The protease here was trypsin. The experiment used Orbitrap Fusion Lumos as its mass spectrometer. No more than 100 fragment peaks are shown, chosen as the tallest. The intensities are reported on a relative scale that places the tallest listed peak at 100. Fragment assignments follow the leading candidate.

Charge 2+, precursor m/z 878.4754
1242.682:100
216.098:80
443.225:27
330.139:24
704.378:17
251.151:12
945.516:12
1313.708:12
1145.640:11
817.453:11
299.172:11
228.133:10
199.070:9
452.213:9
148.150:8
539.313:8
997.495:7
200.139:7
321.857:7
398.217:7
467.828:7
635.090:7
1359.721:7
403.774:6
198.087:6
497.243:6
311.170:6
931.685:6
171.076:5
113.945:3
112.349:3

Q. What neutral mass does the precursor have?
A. 1754.936 Da, found by subtracting 1.00728 from the m/z and multiplying the difference by 2.

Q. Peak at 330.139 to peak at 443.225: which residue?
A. Gap of 113.086 observed, consistent with residue mass 113.084 for leucine or isoleucine (L/I).

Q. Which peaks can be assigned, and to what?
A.
y6	704.378
y7	817.453
y8	945.516
y10	1145.640
y11	1242.682
y12	1313.708
b2	216.098
b3	330.139
b4	443.225
b2-18	198.087
b2-17	199.070
b5-17	497.243
internal NL-28	200.139
internal NL	228.133
internal NLA	299.172

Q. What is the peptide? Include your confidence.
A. NTNLAPSLQLC[Carbamidomethyl]QLGVK (99%)

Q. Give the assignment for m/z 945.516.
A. Ion y8 is the peak at m/z 945.516: the last 8 residues (QLCQLGVK), charge 1+.

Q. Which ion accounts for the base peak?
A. The peak at m/z 1242.682 is assigned to y11, which represents the last 11 residues (PSLQLCQLGVK), charge 1+.